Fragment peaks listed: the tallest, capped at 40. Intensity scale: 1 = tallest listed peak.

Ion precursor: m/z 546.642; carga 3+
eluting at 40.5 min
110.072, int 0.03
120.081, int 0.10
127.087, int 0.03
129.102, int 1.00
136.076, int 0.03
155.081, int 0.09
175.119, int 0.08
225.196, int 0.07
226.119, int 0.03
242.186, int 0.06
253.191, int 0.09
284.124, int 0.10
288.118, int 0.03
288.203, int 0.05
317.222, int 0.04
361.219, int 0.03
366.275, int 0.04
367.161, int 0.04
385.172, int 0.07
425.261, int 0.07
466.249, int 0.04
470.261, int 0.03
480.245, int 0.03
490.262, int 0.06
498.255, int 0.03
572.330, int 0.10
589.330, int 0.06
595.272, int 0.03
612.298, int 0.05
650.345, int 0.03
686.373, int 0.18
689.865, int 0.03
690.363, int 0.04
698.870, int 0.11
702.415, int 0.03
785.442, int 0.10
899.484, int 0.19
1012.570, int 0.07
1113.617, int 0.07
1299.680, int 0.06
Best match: LKPGETLNVNFHLR
Match probability: 99%
Elemental formula: C74H120N22O20
Monoisotopic mass: 1636.9049 Da
Intensity explained: 54%
Bonds covered: 11 of 13
Protein's organism: Bos taurus
Measured neutral mass: 1636.904 Da
Specificity: one end was not made by the enzyme
Order taken from the database: L1-K2, G4-E5
Peaks accounted for: H immonium (110.072), F immonium (120.081), int(PG-CO) (127.087), int(PG) (155.081), y1 (175.119), b2 (242.186), int(PGE) (284.124), int(GET) (288.118), y2 (288.203), b7-H2O^2+ (361.219), int(PGET) (385.172), y3 (425.261), y12^3+ (466.249), int(PGETL) (498.255), y4 (572.330), int(PGETLN) (612.298), y11^2+ (650.345), y5 (686.373), y12-H2O^2+ (689.865), y12-NH3^2+ (690.363), y12^2+ (698.870), y6 (785.442), y7 (899.484), y8 (1012.570), y9 (1113.617), y11 (1299.680)

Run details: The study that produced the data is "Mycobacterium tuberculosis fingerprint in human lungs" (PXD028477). The study covers Homo sapiens and Mycobacterium tuberculosis H37Rv. Conditions of this sample: material: exhaled breath condensate; extract: total protein, trypsin digest. The digesting enzyme was trypsin. Instrument: Q Exactive HF-X.